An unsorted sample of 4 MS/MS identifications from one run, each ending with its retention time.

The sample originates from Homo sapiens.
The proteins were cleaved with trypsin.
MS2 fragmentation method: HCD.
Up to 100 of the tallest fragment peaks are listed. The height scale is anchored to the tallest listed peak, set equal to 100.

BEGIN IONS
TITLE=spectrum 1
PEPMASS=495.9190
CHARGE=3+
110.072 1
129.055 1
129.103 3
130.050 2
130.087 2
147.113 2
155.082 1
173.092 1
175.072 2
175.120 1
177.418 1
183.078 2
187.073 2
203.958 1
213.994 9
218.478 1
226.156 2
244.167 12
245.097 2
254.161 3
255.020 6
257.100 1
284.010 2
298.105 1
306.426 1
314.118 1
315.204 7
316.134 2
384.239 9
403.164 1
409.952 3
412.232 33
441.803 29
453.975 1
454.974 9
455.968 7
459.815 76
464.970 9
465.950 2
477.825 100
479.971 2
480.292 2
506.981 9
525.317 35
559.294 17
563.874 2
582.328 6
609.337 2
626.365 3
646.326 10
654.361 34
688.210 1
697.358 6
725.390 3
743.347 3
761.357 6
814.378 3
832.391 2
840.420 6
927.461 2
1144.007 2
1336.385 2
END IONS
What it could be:
* RPSALEADSPM(ox)APK, 99%
Ions assigned: {"525.317": "b5", "654.361": "b6", "412.232": "b4", "559.294": "y5", "244.167": "y2", "646.326": "y6", "384.239": "a4", "315.204": "y3", "582.328": "y6-64", "697.358": "y7-64", "840.420": "b8", "761.357": "y7", "129.103": "y1-18", "626.365": "a6", "254.161": "b2", "814.378": "y8-18", "743.347": "y7-18", "832.391": "y8", "226.156": "y2-18", "147.113": "y1", "927.461": "b9", "130.087": "y1-17", "316.134": "int. PM(ox)A", "403.164": "int. SPM(ox)A"}
Recorded at 31.9 min

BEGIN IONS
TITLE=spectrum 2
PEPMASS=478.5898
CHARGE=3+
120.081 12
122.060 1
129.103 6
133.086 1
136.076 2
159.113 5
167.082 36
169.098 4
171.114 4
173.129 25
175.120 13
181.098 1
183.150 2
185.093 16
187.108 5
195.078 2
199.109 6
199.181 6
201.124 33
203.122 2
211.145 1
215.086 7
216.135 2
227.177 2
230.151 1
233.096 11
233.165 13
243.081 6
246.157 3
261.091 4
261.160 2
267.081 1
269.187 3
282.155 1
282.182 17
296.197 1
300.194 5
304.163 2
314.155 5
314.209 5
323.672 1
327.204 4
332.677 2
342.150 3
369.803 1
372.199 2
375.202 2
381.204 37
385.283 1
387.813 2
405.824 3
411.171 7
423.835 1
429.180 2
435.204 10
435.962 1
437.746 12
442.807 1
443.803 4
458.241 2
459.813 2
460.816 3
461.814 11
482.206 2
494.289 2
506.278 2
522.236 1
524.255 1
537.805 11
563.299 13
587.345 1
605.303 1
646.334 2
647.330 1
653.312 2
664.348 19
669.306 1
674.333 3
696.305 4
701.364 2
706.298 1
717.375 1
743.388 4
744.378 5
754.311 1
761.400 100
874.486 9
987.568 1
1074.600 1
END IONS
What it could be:
* EMVSLLPTKMER, 99%
Ions assigned: {"761.400": "y6", "381.204": "y6^2", "201.124": "int. SL", "173.129": "int. SL-28", "664.348": "y5", "282.182": "int. VSL-18", "175.120": "y1", "563.299": "y4", "437.746": "y7^2", "233.096": "a2", "537.805": "y9^2", "435.204": "y3", "874.486": "y7", "199.181": "int. LL-28", "243.081": "b2-18", "199.109": "int. PT", "744.378": "y6-17", "159.113": "int. VS-28", "187.108": "int. VS", "314.209": "int. SLL", "300.194": "int. VSL", "743.388": "y6-18", "261.091": "b2", "169.098": "int. VS-18", "327.204": "int. PTK", "171.114": "int. PT-28", "342.150": "b3-18", "429.180": "b4-18", "227.177": "int. LL", "332.677": "y5^2", "304.163": "y2", "372.199": "y6-18^2", "458.241": "int. PTKM", "183.150": "int. LP-28", "494.289": "y8^2", "646.334": "y5-18", "587.345": "y10^2", "987.568": "y8", "181.098": "int. PT-18", "211.145": "int. LP", "1074.600": "y9", "323.672": "y5-18^2", "230.151": "int. TK", "296.197": "int. SLL-18", "282.155": "y4^2"}
Recorded at 52.1 min

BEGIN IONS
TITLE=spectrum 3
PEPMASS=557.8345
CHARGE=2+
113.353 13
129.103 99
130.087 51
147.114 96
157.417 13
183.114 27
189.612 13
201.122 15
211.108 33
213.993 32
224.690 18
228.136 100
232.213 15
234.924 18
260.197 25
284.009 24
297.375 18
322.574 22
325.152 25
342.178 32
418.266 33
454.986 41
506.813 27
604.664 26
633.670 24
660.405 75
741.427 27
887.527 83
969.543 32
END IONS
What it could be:
* INNLNKSALK, 99%
Ions assigned: {"228.136": "b2", "129.103": "y1-18", "147.114": "y1", "887.527": "y8", "660.405": "y6", "130.087": "y1-17", "418.266": "y4", "211.108": "b2-17", "342.178": "b3", "325.152": "b3-17", "260.197": "y2"}
Recorded at 29.4 min

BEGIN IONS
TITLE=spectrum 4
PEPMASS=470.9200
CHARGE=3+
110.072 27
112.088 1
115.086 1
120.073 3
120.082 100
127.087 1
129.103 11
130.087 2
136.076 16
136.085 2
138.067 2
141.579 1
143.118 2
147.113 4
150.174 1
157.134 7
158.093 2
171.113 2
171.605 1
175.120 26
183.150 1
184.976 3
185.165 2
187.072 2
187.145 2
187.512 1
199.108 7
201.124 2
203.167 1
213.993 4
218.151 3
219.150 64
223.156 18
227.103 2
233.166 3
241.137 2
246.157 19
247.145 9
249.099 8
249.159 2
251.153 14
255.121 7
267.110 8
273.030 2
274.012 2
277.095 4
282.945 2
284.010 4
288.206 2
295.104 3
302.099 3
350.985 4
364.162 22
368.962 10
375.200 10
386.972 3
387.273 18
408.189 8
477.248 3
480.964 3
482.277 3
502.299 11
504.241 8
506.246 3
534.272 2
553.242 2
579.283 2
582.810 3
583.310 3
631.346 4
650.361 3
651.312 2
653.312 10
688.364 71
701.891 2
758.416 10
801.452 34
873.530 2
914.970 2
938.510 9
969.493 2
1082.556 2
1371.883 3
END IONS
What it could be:
* VFPEHIGEDVLR, 99%
Ions assigned: {"120.082": "F immonium", "688.364": "y6", "219.150": "a2", "801.452": "y7", "110.072": "H immonium", "175.120": "y1", "364.162": "int. PEH", "223.156": "int. HI-28", "387.273": "y3", "251.153": "int. HI", "502.299": "y4", "938.510": "y8", "247.145": "b2", "249.099": "int. EH-18", "267.110": "int. EH", "199.108": "int. PE-28", "631.346": "y5", "477.248": "int. PEHI", "583.310": "y10^2+i", "582.810": "y10^2", "302.099": "int. GED", "171.113": "int. IG", "288.206": "y2", "143.118": "int. IG-28", "158.093": "y1-17", "227.103": "int. PE", "534.272": "y9^2", "187.072": "int. GE", "112.088": "R-17 immonium"}
Recorded at 50.5 min